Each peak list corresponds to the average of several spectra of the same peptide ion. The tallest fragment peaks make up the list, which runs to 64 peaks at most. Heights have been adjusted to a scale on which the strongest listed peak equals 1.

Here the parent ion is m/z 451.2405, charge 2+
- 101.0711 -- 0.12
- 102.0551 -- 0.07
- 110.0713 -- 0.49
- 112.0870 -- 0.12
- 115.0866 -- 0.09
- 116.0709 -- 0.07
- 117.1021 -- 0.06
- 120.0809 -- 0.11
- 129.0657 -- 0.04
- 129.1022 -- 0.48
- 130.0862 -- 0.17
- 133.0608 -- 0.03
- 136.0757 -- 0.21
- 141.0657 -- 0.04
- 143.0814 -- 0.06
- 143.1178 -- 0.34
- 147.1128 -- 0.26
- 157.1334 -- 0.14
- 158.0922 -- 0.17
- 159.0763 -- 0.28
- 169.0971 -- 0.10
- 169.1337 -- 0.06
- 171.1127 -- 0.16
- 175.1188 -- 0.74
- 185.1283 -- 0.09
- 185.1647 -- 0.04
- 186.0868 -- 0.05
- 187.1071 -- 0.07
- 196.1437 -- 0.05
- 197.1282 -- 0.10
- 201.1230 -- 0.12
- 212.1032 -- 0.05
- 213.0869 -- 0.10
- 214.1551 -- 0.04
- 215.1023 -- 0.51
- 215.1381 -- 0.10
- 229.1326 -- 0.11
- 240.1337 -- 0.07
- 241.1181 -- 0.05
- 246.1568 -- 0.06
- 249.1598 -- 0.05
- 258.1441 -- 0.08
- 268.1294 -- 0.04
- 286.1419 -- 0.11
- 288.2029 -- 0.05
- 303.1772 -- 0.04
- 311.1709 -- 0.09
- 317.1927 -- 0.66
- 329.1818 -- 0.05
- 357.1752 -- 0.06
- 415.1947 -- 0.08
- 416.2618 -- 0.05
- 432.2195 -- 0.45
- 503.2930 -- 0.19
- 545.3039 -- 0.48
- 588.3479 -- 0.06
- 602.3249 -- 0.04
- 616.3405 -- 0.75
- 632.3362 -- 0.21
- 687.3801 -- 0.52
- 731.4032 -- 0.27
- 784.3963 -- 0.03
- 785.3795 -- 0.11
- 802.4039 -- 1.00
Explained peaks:
112.0870 immonium R-NH3
115.0866 int. AA-CO
143.0814 int. AA
157.1334 int. AL-CO
158.0922 y1-NH3
175.1188 y1
185.1283 int. AL
187.1071 a2
215.1023 b2
246.1568 y2
258.1441 a3
268.1294 b3-H2O
286.1419 b3
317.1927 y3
329.1818 a4
357.1752 b4
415.1947 y4-NH3
432.2195 y4
545.3039 y5
616.3405 y6
687.3801 y7
784.3963 y8-H2O
785.3795 y8-NH3
802.4039 y8
Top candidate: VN(deam)AALDAAR - 0.99
Modified residues: deamidation on N2
Elemental formula: C37H64N12O14
Calculated monoisotopic mass: 900.4665 Da
Share of listed intensity explained: 56%
Bond coverage: 8 of 8
Taxon: Escherichia coli
Stretches of unproven order: none

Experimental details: Sample source (organism): Escherichia coli. Acquired with HCD fragmentation.